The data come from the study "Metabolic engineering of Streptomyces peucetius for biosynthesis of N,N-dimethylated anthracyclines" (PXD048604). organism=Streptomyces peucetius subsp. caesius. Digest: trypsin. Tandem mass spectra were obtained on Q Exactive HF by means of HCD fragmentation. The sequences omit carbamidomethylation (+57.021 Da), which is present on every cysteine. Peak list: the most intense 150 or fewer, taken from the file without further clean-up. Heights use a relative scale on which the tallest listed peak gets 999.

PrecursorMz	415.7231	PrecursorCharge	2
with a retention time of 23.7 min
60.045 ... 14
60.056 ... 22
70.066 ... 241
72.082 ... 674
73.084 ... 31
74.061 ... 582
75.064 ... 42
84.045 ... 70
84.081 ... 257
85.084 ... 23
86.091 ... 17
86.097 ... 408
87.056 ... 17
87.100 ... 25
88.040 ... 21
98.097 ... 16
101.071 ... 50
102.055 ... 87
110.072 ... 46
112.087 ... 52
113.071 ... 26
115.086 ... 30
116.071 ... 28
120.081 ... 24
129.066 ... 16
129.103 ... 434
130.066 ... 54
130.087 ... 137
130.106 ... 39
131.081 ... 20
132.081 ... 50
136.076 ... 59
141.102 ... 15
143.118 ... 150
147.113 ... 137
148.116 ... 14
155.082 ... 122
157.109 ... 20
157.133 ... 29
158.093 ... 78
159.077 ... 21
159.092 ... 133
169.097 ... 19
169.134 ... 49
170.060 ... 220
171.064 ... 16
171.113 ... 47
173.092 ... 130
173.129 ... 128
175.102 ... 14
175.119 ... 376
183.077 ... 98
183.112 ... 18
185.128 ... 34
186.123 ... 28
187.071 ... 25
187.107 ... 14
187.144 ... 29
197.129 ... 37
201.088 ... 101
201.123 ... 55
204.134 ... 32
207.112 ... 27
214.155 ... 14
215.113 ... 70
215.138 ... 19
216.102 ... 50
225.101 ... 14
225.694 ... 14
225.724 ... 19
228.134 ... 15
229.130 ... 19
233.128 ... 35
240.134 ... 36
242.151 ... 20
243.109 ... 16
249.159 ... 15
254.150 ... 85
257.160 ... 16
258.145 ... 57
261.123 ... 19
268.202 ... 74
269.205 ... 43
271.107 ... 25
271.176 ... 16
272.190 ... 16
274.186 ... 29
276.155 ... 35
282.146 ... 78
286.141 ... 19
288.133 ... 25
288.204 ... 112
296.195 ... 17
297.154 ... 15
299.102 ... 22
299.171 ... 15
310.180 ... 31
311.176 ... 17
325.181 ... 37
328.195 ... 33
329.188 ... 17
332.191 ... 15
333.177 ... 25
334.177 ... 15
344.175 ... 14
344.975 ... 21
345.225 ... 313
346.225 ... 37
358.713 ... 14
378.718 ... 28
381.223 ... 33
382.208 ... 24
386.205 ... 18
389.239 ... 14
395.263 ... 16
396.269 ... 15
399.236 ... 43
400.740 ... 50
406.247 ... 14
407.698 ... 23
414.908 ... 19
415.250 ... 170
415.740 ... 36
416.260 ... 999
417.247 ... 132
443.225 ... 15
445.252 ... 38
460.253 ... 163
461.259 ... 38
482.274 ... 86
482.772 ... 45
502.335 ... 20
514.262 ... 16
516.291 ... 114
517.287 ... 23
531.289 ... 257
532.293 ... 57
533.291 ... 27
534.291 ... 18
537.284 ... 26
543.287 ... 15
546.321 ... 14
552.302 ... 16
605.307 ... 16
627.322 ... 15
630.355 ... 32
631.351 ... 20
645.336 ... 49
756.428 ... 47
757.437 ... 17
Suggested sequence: EAVADGLR (prob. 99%)
PTMs: none
Formula: C34H59N11O13
Theoretical neutral mass: 829.4294 Da
Share of listed intensity explained: 33%
Protein: FAD-binding protein (OGH68_27955, A0ABY6IGU8)
Residues: 41-48
Organism: Streptomyces peucetius
Neutral mass: 829.432 Da
Annotation:
175.119	y1 +R
288.204	y2 +L
345.225	y3 +G
460.253	y4 +D
531.289	y5 +A
630.355	y6 +V
201.088	b2 +EA
157.109	y1-H2O
158.093	y1-NH3
271.176	y2-NH3
328.195	y3-NH3
443.225	y4-NH3
514.262	y5-NH3
183.077	b2-H2O
282.146	b3-H2O
102.055	a1
173.092	a2
242.151	internal AVA
286.141	internal VAD
72.082	imm V
84.045	imm E-H2O
86.097	imm L/I
88.040	imm D
112.087	imm R-NH3
73.084	imm V isotope
87.100	imm L/I isotope
346.225	y3 isotope
461.259	y4 isotope
532.293	y5 isotope